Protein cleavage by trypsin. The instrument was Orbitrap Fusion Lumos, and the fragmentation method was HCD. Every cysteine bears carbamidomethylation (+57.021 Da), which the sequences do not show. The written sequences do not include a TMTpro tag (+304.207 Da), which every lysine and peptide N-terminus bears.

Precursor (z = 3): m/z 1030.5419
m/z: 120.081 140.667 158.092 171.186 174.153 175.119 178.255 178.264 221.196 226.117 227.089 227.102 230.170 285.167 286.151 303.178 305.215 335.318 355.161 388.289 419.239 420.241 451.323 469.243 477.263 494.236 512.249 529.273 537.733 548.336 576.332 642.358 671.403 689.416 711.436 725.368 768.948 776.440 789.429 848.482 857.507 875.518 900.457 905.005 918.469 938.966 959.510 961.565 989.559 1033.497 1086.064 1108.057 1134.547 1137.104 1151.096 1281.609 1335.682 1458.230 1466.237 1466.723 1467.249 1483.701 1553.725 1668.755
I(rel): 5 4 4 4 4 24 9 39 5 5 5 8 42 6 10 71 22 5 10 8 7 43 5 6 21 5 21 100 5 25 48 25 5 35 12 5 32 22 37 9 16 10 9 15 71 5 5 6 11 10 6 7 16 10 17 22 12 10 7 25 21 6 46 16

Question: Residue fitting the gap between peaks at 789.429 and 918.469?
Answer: A residue mass of 129.043, that of glutamate (E), matches the observed gap of 129.040.

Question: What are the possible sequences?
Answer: DGVISVNKDSGQFTDEFLPEQR - very high

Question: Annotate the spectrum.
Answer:
- y4, 529.27
- y7, 918.47
- y2, 303.18
- b3, 576.33
- y13, 1553.73
- b1, 420.24
- y6, 789.43
- b4, 689.42
- b9++, 768.95
- a3, 548.34
- y5, 642.36
- y1, 175.12
- b5, 776.44
- y10, 1281.61
- tag ion, 305.22
- y4-NH3, 512.25
- b2, 477.26
- b16++, 1151.10
- b6-H2O, 857.51
- y9, 1134.55
- y14, 1668.76
- b12++, 905.01
- y21++, 1335.68
- b8++, 711.44
- b7, 989.56
- y2-NH3, 286.15
- y8, 1033.50
- internal-PEQ, 355.16
- b6, 875.52
- y7-H2O, 900.46
- internal-PE, 227.10
- y16++, 1108.06
- y2-H2O, 285.17
- a7, 961.57
- b4-H2O, 671.40
- imm(F), 120.08
- y1-NH3, 158.09

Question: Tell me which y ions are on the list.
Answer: y1, y2, y4, y5, y6, y7, y8, y9, y10, y13, y14, y16 and y21.

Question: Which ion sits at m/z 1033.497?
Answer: That's y8 at m/z 1033.497, in other words the last 8 residues (DEFLPEQR), charge 1+.